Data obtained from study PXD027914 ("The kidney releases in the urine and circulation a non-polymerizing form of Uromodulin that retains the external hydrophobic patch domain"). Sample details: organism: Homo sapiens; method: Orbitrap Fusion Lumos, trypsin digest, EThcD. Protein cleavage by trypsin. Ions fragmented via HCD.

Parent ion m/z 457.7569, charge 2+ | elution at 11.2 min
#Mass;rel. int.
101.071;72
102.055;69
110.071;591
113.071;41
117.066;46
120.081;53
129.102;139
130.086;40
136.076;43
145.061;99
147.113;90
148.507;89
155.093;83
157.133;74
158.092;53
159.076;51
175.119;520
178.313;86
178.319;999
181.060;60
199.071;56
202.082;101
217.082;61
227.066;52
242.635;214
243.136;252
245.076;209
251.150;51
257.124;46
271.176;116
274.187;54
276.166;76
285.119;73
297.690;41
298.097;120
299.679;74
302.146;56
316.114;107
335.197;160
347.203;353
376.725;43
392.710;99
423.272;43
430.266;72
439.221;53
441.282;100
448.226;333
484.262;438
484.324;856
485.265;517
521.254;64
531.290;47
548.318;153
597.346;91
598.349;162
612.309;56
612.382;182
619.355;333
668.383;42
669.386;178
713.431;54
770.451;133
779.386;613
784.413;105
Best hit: SGGTQPIVR 0.70 or SGGTQPLVR 0.30
The sequence fits with Ile and with Leu.
Observed mass: 913.499 Da
Fragment assignments for the first candidate:
imm. Q 101.071
a2+ 117.066
b2+ 145.061
y1-NH3+ 158.092
y1+ 175.119
b3+ 202.082
y2+ 274.187
b4-H2O+ 285.119
y7-H2O++ 376.725
y4+ 484.324
y5+ 612.382
y6+ 713.431
y7+ 770.451